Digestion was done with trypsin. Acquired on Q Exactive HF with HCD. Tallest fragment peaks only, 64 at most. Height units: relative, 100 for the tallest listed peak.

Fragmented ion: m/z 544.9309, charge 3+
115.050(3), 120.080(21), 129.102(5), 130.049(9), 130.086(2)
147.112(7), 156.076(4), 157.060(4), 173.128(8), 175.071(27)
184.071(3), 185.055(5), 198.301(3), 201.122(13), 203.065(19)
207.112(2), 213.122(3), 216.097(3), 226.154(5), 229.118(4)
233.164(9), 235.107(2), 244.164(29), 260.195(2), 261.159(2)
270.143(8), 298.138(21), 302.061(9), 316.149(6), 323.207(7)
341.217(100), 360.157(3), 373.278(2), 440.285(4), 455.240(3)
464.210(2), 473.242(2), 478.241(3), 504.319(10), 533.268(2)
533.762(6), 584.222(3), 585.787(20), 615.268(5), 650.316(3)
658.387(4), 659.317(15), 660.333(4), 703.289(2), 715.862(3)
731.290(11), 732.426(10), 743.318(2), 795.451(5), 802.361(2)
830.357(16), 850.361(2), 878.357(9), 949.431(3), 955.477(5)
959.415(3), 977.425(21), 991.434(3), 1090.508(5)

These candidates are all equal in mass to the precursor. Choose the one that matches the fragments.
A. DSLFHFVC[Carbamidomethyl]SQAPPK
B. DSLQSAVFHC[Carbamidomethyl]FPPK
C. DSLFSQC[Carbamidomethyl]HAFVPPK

Best fit: C

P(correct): 0.99
Peak annotations:
* 147.11 = y1
* 244.16 = y2
* 341.22 = y3
* 440.29 = y4
* 658.39 = y6
* 795.45 = y7
* 955.48 = y8
* 478.24 = y8^2
* 585.79 = y10^2
* 659.32 = y11^2
* 715.86 = y12^2
* 203.07 = b2
* 316.15 = b3
* 129.10 = y1-18
* 130.09 = y1-17
* 226.15 = y2-18
* 323.21 = y3-18
* 533.76 = y9-17^2
* 650.32 = y11-18^2
* 185.06 = b2-18
* 298.14 = b3-18
* 175.07 = a2
* 173.13 = int. SL-28
* 201.12 = int. SL
* 207.11 = int. FS-28
* 216.10 = int. SQ
* 233.16 = int. LF-28
* 235.11 = int. FS
* 261.16 = int. LF
* 455.24 = int. HAFV
* 120.08 = imm. F